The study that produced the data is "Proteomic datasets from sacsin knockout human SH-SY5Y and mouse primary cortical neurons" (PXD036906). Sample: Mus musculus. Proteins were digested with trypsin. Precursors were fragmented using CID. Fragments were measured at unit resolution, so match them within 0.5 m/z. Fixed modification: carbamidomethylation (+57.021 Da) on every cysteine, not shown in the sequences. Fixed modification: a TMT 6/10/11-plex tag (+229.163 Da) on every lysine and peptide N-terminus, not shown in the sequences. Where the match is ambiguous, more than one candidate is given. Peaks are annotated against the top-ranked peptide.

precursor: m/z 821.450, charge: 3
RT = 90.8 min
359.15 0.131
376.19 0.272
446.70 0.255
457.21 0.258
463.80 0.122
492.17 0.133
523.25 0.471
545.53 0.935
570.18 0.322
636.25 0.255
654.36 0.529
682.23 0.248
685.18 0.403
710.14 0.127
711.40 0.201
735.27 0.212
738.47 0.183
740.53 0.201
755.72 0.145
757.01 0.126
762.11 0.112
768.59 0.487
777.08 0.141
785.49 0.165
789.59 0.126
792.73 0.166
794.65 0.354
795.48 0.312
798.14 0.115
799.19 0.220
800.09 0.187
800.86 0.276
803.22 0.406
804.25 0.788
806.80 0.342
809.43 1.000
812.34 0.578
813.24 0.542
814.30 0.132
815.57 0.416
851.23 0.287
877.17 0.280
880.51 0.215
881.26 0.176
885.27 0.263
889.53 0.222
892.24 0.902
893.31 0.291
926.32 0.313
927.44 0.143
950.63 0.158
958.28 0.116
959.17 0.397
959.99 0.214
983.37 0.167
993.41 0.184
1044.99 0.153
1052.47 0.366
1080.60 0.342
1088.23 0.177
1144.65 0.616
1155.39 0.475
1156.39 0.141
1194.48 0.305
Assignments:
| m/z | ion |
|---|---|
| 359.15 | y3 +AIR |
| 682.23 | y5 +HW |
| 892.24 | y7 +PL |
| 446.70 | y7^2+ |
| 993.41 | y8 +T |
| 1194.48 | y10 +NS |
| 654.36 | y11^2+ +L |
| 740.53 | y13^2+ +GD |
| 768.59 | y14^2+ +G |
| 889.53 | y16^2+ +QL |
| 457.21 | b3 +GAV |
| 570.18 | b4 +I |
| 685.18 | b5 +D |
| 926.32 | b7 +QL |
| 983.37 | b8 +G |
| 1155.39 | b10 +GD |
| 735.27 | b13^2+ +LNS |
| 959.17 | b17^2+ |
| 1052.47 | b18^2+ +W |
| 1144.65 | b20^2+ +AI |
| 1088.23 | b19^2+ or y20^2+ |
| 815.57 | precursor-18^3+ |
| 893.31 | y7 iso1 |
| 927.44 | b7 iso1 |
| 1156.39 | b10 iso1 |
Shortlist:
1. GAVIDQLGGDLNSTPLHWAIR (prob. 99%)
Modified residues: only the fixed ones; Formula: C107[13C]4H177N30[15N]O32; Calculated monoisotopic mass: 2461.3280 Da; Backbone bonds with an ion: 13 of 20; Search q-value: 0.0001; Protein match: Palmitoyltransferase ZDHHC13 (Zdhhc13, Q9CWU2); Residues: 105-125; Observed mass: 2461.328 Da; Residues the ladder does not order: G1-V3, Q6-L7, G9-D10, N12-S13, P15-L16, A19-I20